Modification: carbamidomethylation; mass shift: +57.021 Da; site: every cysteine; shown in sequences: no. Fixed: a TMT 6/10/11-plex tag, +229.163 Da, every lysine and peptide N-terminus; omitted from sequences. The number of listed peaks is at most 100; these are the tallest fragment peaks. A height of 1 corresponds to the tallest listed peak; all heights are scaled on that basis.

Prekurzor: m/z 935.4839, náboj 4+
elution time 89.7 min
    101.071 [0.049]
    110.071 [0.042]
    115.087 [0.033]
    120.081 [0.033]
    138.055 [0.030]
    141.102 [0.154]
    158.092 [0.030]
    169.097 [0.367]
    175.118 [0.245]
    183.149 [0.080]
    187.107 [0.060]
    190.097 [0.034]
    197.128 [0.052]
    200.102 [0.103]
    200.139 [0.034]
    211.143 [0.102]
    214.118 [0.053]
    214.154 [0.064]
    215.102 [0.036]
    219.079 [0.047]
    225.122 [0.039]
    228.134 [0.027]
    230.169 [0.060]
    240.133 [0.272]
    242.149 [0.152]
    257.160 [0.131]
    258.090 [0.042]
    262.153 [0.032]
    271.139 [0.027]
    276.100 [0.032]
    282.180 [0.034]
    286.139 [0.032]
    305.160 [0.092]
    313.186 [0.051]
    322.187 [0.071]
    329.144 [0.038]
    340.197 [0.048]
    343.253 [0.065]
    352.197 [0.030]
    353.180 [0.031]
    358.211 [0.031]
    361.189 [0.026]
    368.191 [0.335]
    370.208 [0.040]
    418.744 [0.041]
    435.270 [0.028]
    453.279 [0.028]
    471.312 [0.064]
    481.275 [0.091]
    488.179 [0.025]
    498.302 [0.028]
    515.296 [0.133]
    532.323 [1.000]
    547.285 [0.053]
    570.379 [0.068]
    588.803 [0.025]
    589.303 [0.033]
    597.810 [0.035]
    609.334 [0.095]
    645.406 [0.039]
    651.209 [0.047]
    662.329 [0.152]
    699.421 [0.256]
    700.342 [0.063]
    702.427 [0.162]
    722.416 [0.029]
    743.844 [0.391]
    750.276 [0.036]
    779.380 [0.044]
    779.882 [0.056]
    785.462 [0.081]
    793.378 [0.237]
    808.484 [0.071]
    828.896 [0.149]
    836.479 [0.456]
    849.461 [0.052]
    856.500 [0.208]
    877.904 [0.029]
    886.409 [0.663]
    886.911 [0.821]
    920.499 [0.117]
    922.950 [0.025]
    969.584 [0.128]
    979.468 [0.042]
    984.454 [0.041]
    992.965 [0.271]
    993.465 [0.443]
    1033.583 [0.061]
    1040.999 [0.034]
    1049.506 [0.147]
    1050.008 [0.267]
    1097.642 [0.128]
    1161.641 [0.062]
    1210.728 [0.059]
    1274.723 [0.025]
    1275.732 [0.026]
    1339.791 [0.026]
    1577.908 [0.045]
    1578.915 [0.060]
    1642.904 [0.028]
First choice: LQVEHPCTEM(+31.99)VADVNLPAAQLQIAM(+15.99)GIPLFR (high)
PTMs: dioxidation on M10 and oxidation on M25
Chemical formula: C161[13C]4H269N42[15N]O49S3
Calculated mass: 3737.9146 Da
Error: -2.2 ppm
Cleavages seen: 25 of 30
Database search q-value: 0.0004
Organism: Mus musculus
Observed mass: 3737.906 Da
Order not shown by the fragments: P6-C7, V14-N15, P17-Q20
Annotated peaks:
101.071 Imm-Q
110.071 Imm-H
120.081 Imm-F
141.102 PA-CO internal
158.092 y1-NH3
169.097 PA internal
175.118 y1
183.149 LP-CO internal
187.107 DV-CO internal
200.102 AQ internal
200.139 QV-CO internal
211.143 LP internal
214.118 VN internal
214.154 QL-CO internal
215.102 DV internal
219.079 AM(+15.99) internal
228.134 QV internal
230.169 tag ion
240.133 PAA internal
242.149 QL internal
258.090 PC internal
271.139 AAQ internal
276.100 AM(+15.99)G internal
282.180 LPA internal
286.139 VAD internal
305.160 y2-NH3
313.186 AQL internal
322.187 y2
329.144 DVN internal
343.253 b1
358.211 PLF internal
368.191 PAAQ internal
370.208 QLQ internal
418.744 b5++
435.270 y3
471.312 b2
481.275 PAAQL internal
488.179 PCTE internal
515.296 y4-NH3
532.323 y4
547.285 b7++
570.379 b3
588.803 b8-H2O++
589.303 b8-H2O++ isotope
597.810 b8++
609.334 PAAQLQ internal
645.406 y5
651.209 PCTEM(+31.99) internal
662.329 b9++
699.421 b4
702.427 y6
743.844 b10++
750.276 PCTEM(+31.99)V internal
785.462 y7-CH4SO
793.378 b11++
808.484 a5
828.896 b12++
836.479 b5
849.461 y7
856.500 y8-CH4SO
877.904 b13-NH3++
886.409 b13++
886.911 b13++ isotope
920.499 y8
969.584 y9-CH4SO
984.454 b15-NH3++
992.965 b15++
993.465 b15++ isotope
1033.583 y9
1040.999 b16-NH3++
1049.506 b16++
1050.008 b16++ isotope
1097.642 y10-CH4SO
1161.641 y10
1210.728 y11-CH4SO
1274.723 y11
1275.732 y11 isotope
1577.908 y15-CH4SO
1578.915 y15-CH4SO isotope

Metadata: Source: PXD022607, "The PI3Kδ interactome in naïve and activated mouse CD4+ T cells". Sample from Mus musculus. Experimental condition: material: CD4+ T cell blasts; extract: streptavidin affinity purification; mixed: p110δ-AviTag vs control pull-down, unstimulated vs TCR-stimulated. Proteolysis was carried out with trypsin. Fragment spectra were generated by HCD and measured on Q Exactive Plus.